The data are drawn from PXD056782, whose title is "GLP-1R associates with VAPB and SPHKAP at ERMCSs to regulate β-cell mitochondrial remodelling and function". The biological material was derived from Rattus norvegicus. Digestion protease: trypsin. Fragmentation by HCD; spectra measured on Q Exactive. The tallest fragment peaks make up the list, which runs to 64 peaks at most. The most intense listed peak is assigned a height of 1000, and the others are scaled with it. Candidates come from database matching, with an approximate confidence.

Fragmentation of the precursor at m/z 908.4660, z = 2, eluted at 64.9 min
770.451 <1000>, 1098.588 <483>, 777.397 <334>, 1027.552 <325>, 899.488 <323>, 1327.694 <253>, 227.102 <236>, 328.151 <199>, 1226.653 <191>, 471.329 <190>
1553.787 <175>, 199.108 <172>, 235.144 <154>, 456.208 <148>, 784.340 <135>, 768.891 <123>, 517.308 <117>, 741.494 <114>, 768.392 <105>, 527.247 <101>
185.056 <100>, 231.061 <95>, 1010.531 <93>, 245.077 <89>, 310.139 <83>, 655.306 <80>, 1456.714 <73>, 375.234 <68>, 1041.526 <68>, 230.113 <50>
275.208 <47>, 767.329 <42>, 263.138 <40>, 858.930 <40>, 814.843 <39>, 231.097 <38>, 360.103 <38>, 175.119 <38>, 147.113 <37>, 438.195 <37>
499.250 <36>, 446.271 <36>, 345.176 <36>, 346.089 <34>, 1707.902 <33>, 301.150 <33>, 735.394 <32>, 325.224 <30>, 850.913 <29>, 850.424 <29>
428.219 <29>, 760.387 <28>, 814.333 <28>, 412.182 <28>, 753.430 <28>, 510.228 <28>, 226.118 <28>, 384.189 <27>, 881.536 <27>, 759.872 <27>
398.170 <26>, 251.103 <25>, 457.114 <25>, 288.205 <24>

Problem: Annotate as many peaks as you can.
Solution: 770.45 = y8+ | 1098.59 = y11+ | 777.40 = y15++ | 1027.55 = y10+ | 899.49 = y9+ | 1327.69 = y13+ | 227.10 = int(PE) | 328.15 = int(PET) | 1226.65 = y12+ | 1553.79 = y15+ | 199.11 = int(PE-CO) | 235.14 = a2+ | 456.21 = int(PETQ) | 768.89 = y15-NH3++ | 517.31 = y5+ | 768.39 = y15-H2O++ | 527.25 = int(PETQA) | 1010.53 = y10-NH3+ | 310.14 = int(PET-H2O) | 655.31 = int(PETQAQ) | 375.23 = y3+ | 230.11 = int(TQ) | 263.14 = b2+ | 858.93 = y16++ | 231.10 = int(ET) | 175.12 = y1+ | 446.27 = y4+ | 301.15 = int(TQA) | 850.42 = y16-NH3++ | 412.18 = int(QEPG) | 753.43 = y8-NH3+ | 288.21 = y2+

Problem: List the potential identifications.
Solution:
- VYPETQAQEPGVAASLR (0.99)

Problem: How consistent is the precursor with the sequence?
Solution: The mass error is +0.6 ppm, as the calculated m/z is 908.4654.